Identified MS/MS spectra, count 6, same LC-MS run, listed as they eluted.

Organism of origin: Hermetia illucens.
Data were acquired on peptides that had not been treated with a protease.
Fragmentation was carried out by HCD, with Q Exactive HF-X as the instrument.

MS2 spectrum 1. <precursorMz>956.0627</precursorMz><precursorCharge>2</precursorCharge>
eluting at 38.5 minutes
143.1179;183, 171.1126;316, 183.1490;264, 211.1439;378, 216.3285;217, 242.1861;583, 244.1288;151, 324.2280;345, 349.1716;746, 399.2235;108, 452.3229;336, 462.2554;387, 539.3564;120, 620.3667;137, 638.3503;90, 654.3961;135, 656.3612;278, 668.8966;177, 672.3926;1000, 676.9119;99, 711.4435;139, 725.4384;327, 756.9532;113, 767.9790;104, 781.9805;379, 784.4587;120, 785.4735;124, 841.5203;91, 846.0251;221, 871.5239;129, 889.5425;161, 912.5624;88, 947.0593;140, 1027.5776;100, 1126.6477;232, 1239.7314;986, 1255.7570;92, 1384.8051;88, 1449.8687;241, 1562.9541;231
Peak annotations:
143.12 a(2)
171.11 b(2)
183.15 internal IP-CO
211.14 internal IP
242.19 internal LK
244.13 internal DK
324.23 internal IPI
349.17 y(3)
399.22 b(4)
452.32 internal PILK
462.26 y(4)
539.36 internal PILKS
620.37 b(11)(2+)
638.35 b(6)-H2O
656.36 b(6)
668.90 b(12)(2+)
672.39 y(6)
725.44 b(13)(2+)
756.95 y(13)(2+)
781.98 b(14)(2+)
784.46 b(7)
785.47 y(7)
846.03 b(15)(2+)
889.54 b(16)(2+)
947.06 precursor-H2O(2+)
1027.58 b(9)
1126.65 b(10)
1239.73 b(11)
1255.76 y(11)
1384.81 y(12)
1449.87 b(13)
1562.95 b(14)
Candidate sequences:
#1 AVIDKEKKDVIPILKSD: very high, 99%
Precursor mass error: +1.1 ppm; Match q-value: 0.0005; Organism: Hermetia illucens

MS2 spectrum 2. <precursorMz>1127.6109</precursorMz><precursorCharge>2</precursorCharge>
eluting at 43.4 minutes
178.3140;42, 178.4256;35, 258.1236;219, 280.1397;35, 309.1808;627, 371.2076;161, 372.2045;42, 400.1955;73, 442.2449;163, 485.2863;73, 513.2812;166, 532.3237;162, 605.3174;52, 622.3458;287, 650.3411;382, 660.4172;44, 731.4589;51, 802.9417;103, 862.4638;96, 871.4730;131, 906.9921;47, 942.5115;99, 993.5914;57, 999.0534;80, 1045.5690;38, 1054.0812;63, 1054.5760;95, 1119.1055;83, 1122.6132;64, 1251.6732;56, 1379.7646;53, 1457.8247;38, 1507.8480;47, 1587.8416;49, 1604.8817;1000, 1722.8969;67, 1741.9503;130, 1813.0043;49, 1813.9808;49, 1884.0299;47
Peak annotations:
258.12 b(2)
280.14 internal AAH
371.21 b(3)
442.24 b(4)
485.29 a(5)
513.28 b(5)
532.32 y(4)
622.35 a(6)
650.34 b(6)
660.42 y(5)
731.46 y(6)
802.94 y(13)(2+)
862.46 y(14)-H2O(2+)
871.47 y(14)(2+)
906.99 y(15)(2+)
942.51 y(16)(2+)
993.59 y(8)
999.05 y(17)(2+)
1119.11 precursor-NH3(2+)
1251.67 y(10)
1379.76 y(11)
1587.84 y(13)-NH3
1604.88 y(13)
1722.90 b(15)
1741.95 y(14)
1884.03 y(16)
Candidate sequences:
#1 AWIAAHPQKEEYVAKPLRF: very high, 99%
Precursor mass error: +0.6 ppm; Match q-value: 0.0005; Organism: Hermetia illucens

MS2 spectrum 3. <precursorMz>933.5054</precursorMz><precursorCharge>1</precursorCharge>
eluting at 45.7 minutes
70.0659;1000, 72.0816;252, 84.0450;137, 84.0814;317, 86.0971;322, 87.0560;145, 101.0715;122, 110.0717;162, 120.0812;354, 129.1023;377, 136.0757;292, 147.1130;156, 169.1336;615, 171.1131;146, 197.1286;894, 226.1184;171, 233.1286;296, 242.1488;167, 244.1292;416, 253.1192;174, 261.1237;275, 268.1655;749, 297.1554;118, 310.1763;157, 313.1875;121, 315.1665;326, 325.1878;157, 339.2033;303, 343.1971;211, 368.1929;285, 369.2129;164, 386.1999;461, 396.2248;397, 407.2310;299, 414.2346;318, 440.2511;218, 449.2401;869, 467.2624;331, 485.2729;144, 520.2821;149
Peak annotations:
70.07 immonium P
72.08 immonium V
136.08 immonium Y
242.15 internal AAV
244.13 b(3)
253.12 y(2)
268.17 internal APV
313.19 internal AAVA
339.20 internal VAAP
343.20 b(4)
396.22 b(5)-H2O
414.23 b(5)
449.24 y(4)
467.26 b(6)-H2O
485.27 b(6)
520.28 y(5)
Candidate sequences:
#1 TAAVAAPVAY: high, 95%
Precursor mass error: +1.5 ppm; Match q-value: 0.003; Organism: Hermetia illucens

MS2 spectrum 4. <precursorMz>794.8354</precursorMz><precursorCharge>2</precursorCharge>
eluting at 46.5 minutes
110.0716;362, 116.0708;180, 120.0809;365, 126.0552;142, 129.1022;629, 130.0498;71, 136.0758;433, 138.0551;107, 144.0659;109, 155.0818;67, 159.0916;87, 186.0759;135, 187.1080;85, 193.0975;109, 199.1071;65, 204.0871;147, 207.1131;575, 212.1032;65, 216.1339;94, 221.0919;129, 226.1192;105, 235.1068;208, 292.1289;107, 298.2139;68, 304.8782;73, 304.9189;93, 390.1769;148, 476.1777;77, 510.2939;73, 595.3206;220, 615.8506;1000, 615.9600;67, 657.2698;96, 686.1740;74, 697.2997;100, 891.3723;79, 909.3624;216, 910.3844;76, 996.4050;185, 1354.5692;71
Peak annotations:
110.07 immonium H
120.08 immonium F
136.08 immonium Y
187.11 internal VS
207.11 a(2)
235.11 b(2)
292.13 b(3)
390.18 y(3)
476.18 b(5)-H2O
697.30 y(6)
891.37 y(8)-H2O
909.36 y(8)
996.41 y(9)
1354.57 y(13)
Candidate sequences:
#1 SFGSDVSPDGSYHFS: high, 90%
Precursor mass error: +5.3 ppm; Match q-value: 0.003; Organism: Hermetia illucens

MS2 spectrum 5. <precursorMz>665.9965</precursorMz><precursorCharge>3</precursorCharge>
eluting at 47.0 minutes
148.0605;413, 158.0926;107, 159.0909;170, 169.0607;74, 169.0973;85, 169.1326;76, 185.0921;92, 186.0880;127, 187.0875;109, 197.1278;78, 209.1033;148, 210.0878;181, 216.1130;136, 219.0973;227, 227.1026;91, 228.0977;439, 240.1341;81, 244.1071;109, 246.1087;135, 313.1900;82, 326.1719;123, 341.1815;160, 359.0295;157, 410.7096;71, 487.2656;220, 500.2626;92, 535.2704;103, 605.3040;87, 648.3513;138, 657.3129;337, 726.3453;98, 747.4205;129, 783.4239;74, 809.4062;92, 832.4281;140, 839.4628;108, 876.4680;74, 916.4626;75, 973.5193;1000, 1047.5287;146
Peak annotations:
148.06 y(1)
159.09 immonium W
216.11 a(2)
219.10 y(2)
244.11 b(2)
500.26 b(4)
726.35 b(13)(2+)
832.43 y(7)
916.46 y(8)-NH3
1047.53 y(9)
Candidate sequences:
#1 GWKQGSGFTNTMRIVNAE: high, 90%
Precursor mass error: +2.2 ppm; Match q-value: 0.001; Organism: Hermetia illucens

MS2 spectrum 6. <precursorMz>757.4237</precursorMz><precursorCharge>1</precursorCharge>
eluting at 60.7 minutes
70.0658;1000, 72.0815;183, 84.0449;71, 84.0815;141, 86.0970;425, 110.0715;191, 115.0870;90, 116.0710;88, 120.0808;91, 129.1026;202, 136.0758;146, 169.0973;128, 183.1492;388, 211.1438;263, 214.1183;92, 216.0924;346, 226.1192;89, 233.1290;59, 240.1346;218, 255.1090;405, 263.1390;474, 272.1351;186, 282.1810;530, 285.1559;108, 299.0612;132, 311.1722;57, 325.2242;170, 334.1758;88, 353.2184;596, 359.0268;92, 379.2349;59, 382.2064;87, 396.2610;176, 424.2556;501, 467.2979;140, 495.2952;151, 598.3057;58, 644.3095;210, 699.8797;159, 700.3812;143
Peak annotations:
70.07 immonium P
86.10 immonium L/I
115.09 a(2)
120.08 immonium F
169.10 internal AP
183.15 internal PI-CO
211.14 internal PI
240.13 b(3)
263.14 y(2)
282.18 internal API
325.22 a(4)
334.18 y(3)
353.22 b(4)
396.26 a(5)
424.26 b(5)
467.30 a(6)
495.30 b(6)
Candidate sequences:
#1 AAPIAAPF: high, 85%
#2 anything else: very low, 15%
Precursor mass error: -0.8 ppm; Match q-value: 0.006